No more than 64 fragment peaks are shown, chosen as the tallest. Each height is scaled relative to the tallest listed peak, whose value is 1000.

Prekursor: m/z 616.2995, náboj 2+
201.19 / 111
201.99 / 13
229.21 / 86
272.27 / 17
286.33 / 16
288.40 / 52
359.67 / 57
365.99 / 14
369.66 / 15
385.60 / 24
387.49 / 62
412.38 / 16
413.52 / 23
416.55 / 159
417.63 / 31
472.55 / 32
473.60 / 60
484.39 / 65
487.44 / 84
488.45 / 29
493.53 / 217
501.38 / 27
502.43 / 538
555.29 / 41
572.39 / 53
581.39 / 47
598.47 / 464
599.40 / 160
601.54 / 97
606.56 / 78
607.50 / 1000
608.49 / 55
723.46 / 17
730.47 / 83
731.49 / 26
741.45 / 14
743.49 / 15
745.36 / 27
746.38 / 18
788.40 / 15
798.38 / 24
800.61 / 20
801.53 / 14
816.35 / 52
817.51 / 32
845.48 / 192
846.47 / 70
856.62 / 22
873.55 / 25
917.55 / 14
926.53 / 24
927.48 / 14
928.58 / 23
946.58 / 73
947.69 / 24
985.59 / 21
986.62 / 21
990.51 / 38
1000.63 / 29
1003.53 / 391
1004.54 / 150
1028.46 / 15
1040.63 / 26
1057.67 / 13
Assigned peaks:
288.40  y2+ +LR
416.55  y4+ +GA
487.44  y5+ +A
601.54  y6+ +N
730.47  y7+ +E
845.48  y8+ +D
946.58  y9+ +T
1003.53  y10+ +G
229.21  b2+ +DI
387.49  b4+ +GT
502.43  b5+ +D
745.36  b7+ +EN
816.35  b8+ +A
873.55  b9+ +G
928.58  y9-H2O+
985.59  y10-H2O+
493.53  y10-H2O++
484.39  b5-H2O+
798.38  b8-H2O+
926.53  b10-H2O+
1040.63  b11-NH3+
201.19  a2+
607.50  parent-H2O++
417.63  y4+ iso1
488.45  y5+ iso1
731.49  y7+ iso1
817.51  b8+ iso1
846.47  y8+ iso1
947.69  y9+ iso1
1004.54  y10+ iso1
Best hit: DIGTDENAGALR, very strong
Modifications: none | Calculated monoisotopic mass: 1230.5840 Da | Precursor error: +0.3 ppm | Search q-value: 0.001 | Protein: UPF0182 protein sll1060 (sll1060, P72637) | Taxon: Synechocystis sp. | Measured neutral mass: 1230.584 Da | Residues whose order the peaks leave open: D1-I2, L11-R12

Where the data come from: Origin (species): Synechocystis sp. PCC 6803. Digestion protease: trypsin. Spectrometer: LTQ Orbitrap Velos. Fragment m/z values are accurate only to about 0.5.